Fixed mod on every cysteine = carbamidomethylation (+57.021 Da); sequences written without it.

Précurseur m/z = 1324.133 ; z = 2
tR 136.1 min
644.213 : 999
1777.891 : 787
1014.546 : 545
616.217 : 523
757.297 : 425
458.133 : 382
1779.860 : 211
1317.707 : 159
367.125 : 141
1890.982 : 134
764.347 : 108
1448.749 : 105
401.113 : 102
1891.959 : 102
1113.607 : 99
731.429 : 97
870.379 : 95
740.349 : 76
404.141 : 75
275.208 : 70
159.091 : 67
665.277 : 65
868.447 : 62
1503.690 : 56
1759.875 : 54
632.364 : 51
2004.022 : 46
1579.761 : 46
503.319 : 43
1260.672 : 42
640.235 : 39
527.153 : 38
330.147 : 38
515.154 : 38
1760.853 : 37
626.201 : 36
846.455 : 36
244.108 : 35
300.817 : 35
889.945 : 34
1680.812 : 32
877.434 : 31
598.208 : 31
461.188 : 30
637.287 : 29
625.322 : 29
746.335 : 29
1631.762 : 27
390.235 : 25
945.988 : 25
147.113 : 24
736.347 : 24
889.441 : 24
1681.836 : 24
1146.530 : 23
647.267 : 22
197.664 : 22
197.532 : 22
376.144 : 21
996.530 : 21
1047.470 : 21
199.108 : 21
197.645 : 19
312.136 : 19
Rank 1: [Gln->pyro-Glu]-QECGWLLPTMMGFVPADVELDKK - 0.99
Mods: cyclisation to pyroglutamate on the N-terminus | Formula: C119H183N27O35S3 | Calculated mass: 2646.2532 Da | Explained intensity: 81% | Bonds covered: 19 of 22 | Source protein: Liver carboxylesterase 1F (Ces1f, Q64573) | Protein positions: 352-374 | Order not shown by the fragments: Q1-C3, P15-A16
Fragment ions:
y1 147.113
imm W 159.091
int(PT) 199.108
int(GW) 244.108
y2 275.208
int(PTM-H2O) 312.136
int(PTM) 330.147
y3 390.235
b3 401.113
int(CGW) 404.141
b4 458.133
int(PTMM) 461.188
y4 503.319
a5 616.217
int(PADVEL) 625.322
b5-H2O 626.201
y5 632.364
b5 644.213
int(PTMMGF) 665.277
y6 731.429
b6 757.297
y7 846.455
b7 870.379
y16^2 889.441
y16^2 13C 889.945
y17^2 945.988
y9-H2O 996.530
y9 1014.546
y10 1113.607
y11 1260.672
y12 1317.707
y13 1448.749
y14 1579.761
y15 1680.812
y16-H2O 1759.875
y16-NH3 1760.853
y16 1777.891
y17 1890.982

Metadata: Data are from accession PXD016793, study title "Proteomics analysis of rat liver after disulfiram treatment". This one is from Rattus norvegicus. Experimental condition: strain: Sprague-Dawley; material: liver; treatment: none (standard diet alone); dose: 0 mg/kg body weight; medium: standard diet; time: 12 weeks. Cleaved with trypsin. Instrument = Q Exactive; fragmentation = HCD.